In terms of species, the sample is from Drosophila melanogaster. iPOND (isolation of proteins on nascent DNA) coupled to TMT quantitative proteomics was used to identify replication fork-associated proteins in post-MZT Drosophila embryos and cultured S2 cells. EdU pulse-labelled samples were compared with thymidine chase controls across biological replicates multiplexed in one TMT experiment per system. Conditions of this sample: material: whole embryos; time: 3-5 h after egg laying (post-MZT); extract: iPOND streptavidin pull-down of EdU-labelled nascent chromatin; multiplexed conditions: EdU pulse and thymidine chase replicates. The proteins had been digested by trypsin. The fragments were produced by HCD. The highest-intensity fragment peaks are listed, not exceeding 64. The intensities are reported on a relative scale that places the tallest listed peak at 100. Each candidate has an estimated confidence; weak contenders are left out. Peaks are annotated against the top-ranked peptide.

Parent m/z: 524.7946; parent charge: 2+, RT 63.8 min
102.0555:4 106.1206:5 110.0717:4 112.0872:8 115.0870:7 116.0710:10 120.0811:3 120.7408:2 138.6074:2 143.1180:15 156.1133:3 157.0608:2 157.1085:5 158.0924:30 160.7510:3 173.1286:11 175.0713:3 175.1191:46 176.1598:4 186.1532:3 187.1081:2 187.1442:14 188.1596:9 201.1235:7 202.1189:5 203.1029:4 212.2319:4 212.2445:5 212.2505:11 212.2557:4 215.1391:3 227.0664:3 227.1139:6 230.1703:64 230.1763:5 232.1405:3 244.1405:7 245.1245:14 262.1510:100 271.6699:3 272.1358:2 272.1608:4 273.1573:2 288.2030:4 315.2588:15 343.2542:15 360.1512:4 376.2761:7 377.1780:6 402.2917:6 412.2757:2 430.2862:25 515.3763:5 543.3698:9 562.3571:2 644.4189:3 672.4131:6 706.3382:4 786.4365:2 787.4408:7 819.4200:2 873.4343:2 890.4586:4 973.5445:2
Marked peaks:
175.1191,y1
262.1510,y2
377.1780,y3
706.3382,y6
343.2542,b1
430.2862,b2
543.3698,b3
672.4131,b4
787.4408,b5
157.1085,y1-H2O
158.0924,y1-NH3
244.1405,y2-H2O
245.1245,y2-NH3
360.1512,y3-NH3
412.2757,b2-H2O
315.2588,a1
402.2917,a2
515.3763,a3
644.4189,a4
173.1286,internal SI-CO
201.1235,internal SI
102.0555,imm E
112.0872,imm R-NH3
230.1703,cleaved tag
Candidate peptides:
* (tmt)-LSIEDSR (0.95)
Elemental formula: C41[13C]4H78N11[15N]O16; Calculated mass: 1047.5763 Da; Precursor error: -1.6 ppm; Matched intensity: 69%; Bond coverage: 6 of 6